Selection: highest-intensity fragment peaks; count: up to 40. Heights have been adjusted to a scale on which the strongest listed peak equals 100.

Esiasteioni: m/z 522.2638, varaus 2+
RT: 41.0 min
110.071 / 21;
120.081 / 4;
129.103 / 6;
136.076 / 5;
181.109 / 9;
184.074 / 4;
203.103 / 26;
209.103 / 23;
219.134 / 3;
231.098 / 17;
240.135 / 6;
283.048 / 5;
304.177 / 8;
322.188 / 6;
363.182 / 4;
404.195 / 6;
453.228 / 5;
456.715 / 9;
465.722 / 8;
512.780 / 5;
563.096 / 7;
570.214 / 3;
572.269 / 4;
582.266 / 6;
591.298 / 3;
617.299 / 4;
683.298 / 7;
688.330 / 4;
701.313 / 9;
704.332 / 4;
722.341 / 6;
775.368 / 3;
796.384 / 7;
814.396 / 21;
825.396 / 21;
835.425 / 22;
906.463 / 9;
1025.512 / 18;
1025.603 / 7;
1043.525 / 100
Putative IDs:
1. HALMEKDSL [99%]
Theoretical neutral mass: 1042.5117 Da; Intensity explained: 59%; Protein match: Regulator of G-protein signaling 5 (RGS5, O15539); Organism: Homo sapiens; Precursor neutral mass: 1042.513 Da; Residues whose order the peaks leave open: K6-D7
Annotation: 110.071 (immonium H), 181.109 (a2), 209.103 (b2), 219.134 (y2), 304.177 (b3-H2O), 322.188 (b3), 404.195 (b7-H2O 2+), 453.228 (b4), 456.715 (b8 2+), 582.266 (b5), 591.298 (y5), 704.332 (y6-H2O), 722.341 (y6), 825.396 (b7), 835.425 (y7), 906.463 (y8), 1043.525 (p)

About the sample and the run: The sample was taken from Homo sapiens. Experimental condition: material: primary tumor tissue (sigmoid colon); clinical group: colon adenocarcinoma; extract: HLA class I peptides (W6/32 immunoprecipitation). Keep in mind that nobody digested this sample with a protease before measuring it. Instrument = Orbitrap Ascend.